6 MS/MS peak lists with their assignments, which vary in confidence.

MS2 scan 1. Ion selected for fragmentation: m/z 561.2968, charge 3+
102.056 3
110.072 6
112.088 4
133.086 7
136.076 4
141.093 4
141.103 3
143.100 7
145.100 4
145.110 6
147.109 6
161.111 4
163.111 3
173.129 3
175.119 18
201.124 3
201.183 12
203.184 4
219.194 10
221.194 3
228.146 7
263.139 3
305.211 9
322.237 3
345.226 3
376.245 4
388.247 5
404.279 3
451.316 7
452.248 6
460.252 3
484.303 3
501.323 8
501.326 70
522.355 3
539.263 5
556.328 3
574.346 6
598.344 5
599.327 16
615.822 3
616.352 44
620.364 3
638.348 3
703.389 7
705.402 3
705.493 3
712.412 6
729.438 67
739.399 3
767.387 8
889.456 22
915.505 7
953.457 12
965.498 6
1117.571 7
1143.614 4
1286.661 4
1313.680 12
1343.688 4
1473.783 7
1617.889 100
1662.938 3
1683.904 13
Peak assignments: 501.326 = y4; 729.438 = y6; 616.352 = y5; 889.456 = b6-CH4SO; 175.119 = y1; 599.327 = y5-NH3; 953.457 = b6; 305.211 = whole tag; 767.387 = b4; 1117.571 = b8-CH4SO; 915.505 = y8; 703.389 = b4-CH4SO; 452.248 = b1; 712.412 = y6-NH3; 112.088 = imm. R-NH3; 1143.614 = y10; 484.303 = y4-NH3; 739.399 = a4; 102.056 = imm. E; 638.348 = b3; 615.822 = y11²⁺
Peptide call: [iTRAQ8plex]-M[Oxidation]SVEADIN[Deamidated]GLRR - 99%
Formula: C62[13C]7H120N21[15N]O24S
Mass error: -5.1 ppm
Precursor neutral mass: 1680.869 Da

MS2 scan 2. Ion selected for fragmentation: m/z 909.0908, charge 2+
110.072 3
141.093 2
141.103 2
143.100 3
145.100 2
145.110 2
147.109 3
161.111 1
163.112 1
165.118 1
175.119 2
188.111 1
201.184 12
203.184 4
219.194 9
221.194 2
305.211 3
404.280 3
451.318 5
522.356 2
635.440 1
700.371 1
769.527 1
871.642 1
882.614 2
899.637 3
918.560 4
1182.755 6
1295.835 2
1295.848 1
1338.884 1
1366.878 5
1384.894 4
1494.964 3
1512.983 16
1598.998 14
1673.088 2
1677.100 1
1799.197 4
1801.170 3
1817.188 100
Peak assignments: 1817.188 = parent; 1182.755 = b8; 451.318 = y1; 1366.878 = b10; 918.560 = y6; 899.637 = b5; 305.211 = whole tag; 404.280 = b1; 1295.835 = b9; 882.614 = b5-NH3; 522.356 = y2; 871.642 = a5; 769.527 = b4-NH3; 635.440 = y3; 1338.884 = a10
Peptide call: [iTRAQ8plex]-VRLLLPGELAK[iTRAQ8plex] - 85%
Formula: C70[13C]14H149N21[15N]2O20
Mass error: -4.9 ppm
Precursor neutral mass: 1816.167 Da

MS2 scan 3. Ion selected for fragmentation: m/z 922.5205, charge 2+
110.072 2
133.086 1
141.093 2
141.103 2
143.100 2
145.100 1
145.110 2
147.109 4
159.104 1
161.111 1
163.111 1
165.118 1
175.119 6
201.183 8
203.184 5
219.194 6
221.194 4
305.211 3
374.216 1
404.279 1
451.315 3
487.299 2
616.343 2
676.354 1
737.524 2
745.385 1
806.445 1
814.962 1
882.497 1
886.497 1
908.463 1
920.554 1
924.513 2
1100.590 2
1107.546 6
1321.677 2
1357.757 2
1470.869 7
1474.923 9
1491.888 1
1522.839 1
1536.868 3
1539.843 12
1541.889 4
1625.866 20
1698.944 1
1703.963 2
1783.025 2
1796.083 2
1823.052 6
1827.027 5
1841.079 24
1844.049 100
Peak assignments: 1844.049 = parent; 175.119 = y1; 1107.546 = y9; 1541.889 = b8; 305.211 = whole tag; 487.299 = y4; 737.524 = b1; 616.343 = y5; 1357.757 = b6; 908.463 = y7; 374.216 = y3; 745.385 = y6
Peptide call: [iTRAQ8plex]-K[iTRAQ8plex]AQYEEIAQR - 90%
Formula: C67[13C]14H134N22[15N]2O24
Mass error: -8.1 ppm
Precursor neutral mass: 1843.026 Da

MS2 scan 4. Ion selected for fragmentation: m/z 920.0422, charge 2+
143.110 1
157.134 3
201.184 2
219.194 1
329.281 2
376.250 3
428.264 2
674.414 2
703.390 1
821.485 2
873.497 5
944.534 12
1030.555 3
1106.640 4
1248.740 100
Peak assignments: 944.534 = y9; 873.497 = y8; 428.264 = y4; 703.390 = y6
Peptide call: [iTRAQ8plex]-TRSSRAGLQFPVGR at M+3 - 85%
Formula: C72[13C]7H134N27[15N]O22
Precursor neutral mass: 1838.070 Da (M+3 peak)

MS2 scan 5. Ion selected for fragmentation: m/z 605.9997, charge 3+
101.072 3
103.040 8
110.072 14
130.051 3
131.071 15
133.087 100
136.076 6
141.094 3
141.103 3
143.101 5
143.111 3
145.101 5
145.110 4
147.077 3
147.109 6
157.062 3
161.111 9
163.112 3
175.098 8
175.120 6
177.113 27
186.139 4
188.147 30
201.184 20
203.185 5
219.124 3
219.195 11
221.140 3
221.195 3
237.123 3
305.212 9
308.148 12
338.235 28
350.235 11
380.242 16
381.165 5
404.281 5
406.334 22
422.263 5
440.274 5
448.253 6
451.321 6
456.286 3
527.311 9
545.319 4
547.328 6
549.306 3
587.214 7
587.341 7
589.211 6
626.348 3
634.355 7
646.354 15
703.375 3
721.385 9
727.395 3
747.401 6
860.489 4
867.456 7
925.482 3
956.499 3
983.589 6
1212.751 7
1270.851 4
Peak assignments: 646.354 = y6; 305.212 = whole tag; 867.456 = b6-H2O; 747.401 = y7; 860.489 = y8; 956.499 = b7; 549.306 = y5; 727.395 = b4; 626.348 = b3
Peptide call: [iTRAQ8plex]-SFSTASAITPSVSRT - 75%
Precursor neutral mass: 1814.977 Da

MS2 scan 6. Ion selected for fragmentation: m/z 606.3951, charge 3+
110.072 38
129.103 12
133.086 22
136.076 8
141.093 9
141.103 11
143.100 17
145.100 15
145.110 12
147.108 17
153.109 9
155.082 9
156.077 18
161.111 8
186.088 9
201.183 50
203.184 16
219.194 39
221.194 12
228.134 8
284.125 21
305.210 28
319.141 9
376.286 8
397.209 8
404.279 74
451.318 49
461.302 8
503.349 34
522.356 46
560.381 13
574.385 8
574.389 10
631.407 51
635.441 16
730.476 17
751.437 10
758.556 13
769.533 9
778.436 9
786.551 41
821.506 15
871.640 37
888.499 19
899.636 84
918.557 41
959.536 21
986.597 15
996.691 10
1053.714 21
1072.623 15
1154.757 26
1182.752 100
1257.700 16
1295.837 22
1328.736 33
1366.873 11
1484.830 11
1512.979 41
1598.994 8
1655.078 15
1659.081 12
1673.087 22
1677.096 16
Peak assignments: 1182.752 = b8; 899.636 = b5; 404.279 = b1; 451.318 = y1; 522.356 = y2; 786.551 = b4; 918.557 = y6; 871.640 = a5; 305.210 = whole tag; 1154.757 = a8; 1295.837 = b9; 284.125 = internal-PGE; 1053.714 = b7; 635.441 = y3; 821.506 = y5; 758.556 = a4; 560.381 = b2; 1366.873 = b10; 996.691 = b6; 397.209 = internal-LPGE; 376.286 = a1
Peptide call: [iTRAQ8plex]-VRLLLPGELAK[iTRAQ8plex] - 99%
Formula: C70[13C]14H149N21[15N]2O20
Mass error: -6.9 ppm
Precursor neutral mass: 1816.163 Da

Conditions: The sample was taken from Homo sapiens. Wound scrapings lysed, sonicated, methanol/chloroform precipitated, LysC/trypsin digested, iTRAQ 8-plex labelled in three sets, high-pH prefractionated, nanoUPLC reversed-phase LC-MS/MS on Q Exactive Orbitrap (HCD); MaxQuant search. Protease: trypsin. Instrument | Q Exactive. Peaks come from MaxQuant's processed lists, in which most multiply charged fragments are given as 1+.